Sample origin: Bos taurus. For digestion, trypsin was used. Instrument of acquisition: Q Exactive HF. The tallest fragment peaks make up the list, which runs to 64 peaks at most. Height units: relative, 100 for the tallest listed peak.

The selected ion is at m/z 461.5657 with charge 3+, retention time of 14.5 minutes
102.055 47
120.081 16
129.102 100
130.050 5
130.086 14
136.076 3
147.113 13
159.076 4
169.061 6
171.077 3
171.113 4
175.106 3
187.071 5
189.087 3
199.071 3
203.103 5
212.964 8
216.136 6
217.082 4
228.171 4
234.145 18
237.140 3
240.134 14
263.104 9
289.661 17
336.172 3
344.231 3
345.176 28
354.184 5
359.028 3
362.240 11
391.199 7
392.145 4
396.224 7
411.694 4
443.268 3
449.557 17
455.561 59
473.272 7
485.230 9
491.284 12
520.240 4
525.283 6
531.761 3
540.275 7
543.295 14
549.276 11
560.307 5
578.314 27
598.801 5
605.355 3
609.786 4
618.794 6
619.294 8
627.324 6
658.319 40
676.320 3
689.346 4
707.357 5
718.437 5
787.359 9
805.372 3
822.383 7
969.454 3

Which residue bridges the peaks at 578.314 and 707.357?
Peak-to-peak difference 129.043; matches glutamate (E), residue mass 129.043.

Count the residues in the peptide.
12 residues long.

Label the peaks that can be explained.
147.113 y1 +K | 234.145 y2 +S | 362.240 y3 +K | 491.284 y4 +E | 578.314 y5 +S | 289.661 y5²⁺ | 707.357 y6 +E | 354.184 y6²⁺ | 822.383 y7 +D | 411.694 y7²⁺ | 969.454 y8 +F | 485.230 y8²⁺ | 549.276 y9²⁺ +K | 627.324 y11²⁺ +GV | 187.071 b2 +EG | 805.372 b7 | 618.794 b11²⁺ | 129.102 y1-H2O | 130.086 y1-NH3 | 216.136 y2-H2O | 344.231 y3-H2O | 473.272 y4-H2O | 237.140 y4-H2O²⁺ | 560.307 y5-H2O | 689.346 y6-H2O | 345.176 y6-H2O²⁺ | 540.275 y9-H2O²⁺ | 169.061 b2-H2O | 396.224 b4-H2O | 543.295 b5-H2O | 658.319 b6-H2O | 787.359 b7-H2O | 609.786 b11-H2O²⁺ | 102.055 a1 | 159.076 a2 | 455.561 precursor-H2O³⁺ | 189.087 internal ES-CO | 199.071 internal ES-H2O | 217.082 internal ES | 228.171 internal VK | 263.104 internal FD | 391.199 internal KFD | 392.145 internal FDE | 520.240 internal KFDE | 120.081 immonium F | 619.294 b11²⁺ iso1

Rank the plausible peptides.
EGVKFDESEKSK
Confidence: near certain, 99%